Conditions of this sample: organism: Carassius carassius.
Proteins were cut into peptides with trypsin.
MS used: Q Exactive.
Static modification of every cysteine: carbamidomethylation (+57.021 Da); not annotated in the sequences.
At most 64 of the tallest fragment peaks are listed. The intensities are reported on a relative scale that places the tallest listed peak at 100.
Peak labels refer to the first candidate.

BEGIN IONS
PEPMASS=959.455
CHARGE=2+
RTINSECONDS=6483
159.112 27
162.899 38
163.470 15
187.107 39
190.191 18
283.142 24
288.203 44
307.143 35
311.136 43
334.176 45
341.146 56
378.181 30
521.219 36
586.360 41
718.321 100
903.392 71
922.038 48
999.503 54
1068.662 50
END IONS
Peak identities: 718.321 (y6), 903.392 (y8), 341.146 (internal PDQ), 334.176 (b3), 311.136 (internal FY), 187.107 (b2), 307.143 (y2), 378.181 (y3), 159.112 (a2), 283.142 (internal FY-CO)
Likeliest peptide: SVFYYEILNAPDQACK (90%)
Mods: only the fixed ones
Bonds covered: 6 of 15
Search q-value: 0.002
Observed mass: 1916.895 Da
Termini: one end was not made by the enzyme
Order not fixed by the main ion series: S1-V2, Y4-L8, N9-A10, P11-Q13, C15-K16